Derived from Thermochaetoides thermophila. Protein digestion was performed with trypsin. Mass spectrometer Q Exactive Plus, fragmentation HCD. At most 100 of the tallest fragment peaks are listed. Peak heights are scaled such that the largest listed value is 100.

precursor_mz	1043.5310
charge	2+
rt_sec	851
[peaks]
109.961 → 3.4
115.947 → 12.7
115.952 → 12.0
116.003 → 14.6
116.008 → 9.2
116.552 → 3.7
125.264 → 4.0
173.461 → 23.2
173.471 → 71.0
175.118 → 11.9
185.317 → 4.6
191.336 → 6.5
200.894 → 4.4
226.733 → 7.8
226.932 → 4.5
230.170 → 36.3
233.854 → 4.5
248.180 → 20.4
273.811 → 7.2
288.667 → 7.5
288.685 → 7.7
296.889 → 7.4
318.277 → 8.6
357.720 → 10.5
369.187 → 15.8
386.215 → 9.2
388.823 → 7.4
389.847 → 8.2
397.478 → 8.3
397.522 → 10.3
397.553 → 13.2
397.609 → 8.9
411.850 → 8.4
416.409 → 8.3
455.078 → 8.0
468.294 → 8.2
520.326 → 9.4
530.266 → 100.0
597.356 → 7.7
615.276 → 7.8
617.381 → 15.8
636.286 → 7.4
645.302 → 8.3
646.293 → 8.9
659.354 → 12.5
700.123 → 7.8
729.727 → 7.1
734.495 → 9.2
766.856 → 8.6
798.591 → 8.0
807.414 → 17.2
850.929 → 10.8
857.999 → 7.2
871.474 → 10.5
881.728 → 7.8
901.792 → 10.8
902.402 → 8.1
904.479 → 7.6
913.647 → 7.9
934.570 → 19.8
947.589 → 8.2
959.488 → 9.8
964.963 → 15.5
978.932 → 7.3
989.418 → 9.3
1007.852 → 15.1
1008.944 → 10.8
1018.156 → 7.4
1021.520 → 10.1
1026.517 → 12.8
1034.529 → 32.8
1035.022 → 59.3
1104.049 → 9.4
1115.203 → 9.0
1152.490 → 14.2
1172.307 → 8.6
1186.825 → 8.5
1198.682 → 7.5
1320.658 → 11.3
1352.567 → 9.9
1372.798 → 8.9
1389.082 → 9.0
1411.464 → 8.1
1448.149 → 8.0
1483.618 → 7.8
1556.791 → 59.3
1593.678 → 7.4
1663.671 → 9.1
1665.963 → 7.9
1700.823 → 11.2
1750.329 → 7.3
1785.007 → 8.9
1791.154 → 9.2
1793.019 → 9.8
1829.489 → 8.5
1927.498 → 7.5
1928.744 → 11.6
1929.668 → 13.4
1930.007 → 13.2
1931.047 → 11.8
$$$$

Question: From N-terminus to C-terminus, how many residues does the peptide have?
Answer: 14 residues.

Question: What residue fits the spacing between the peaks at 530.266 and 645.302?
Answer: It works out to 115.036, which fits aspartate (D) (residue mass 115.027).

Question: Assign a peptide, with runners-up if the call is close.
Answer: (tmt)-FK(tmt)AEYTNEDGSPNR
Chance of being right: 0.99
Other candidates: none found

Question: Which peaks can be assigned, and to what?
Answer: [(175.12, "y1"), (386.22, "y3"), (530.27, "y5"), (645.30, "y6"), (989.42, "y9"), (1152.49, "y10"), (1352.57, "y12"), (734.50, "b2"), (934.57, "b4"), (1198.68, "b6"), (1556.79, "b9"), (807.41, "b10++"), (1700.82, "b11"), (850.93, "b11++"), (369.19, "y3-NH3"), (1034.53, "precursor-H2O++"), (1035.02, "precursor-NH3++"), (230.17, "intact tag")]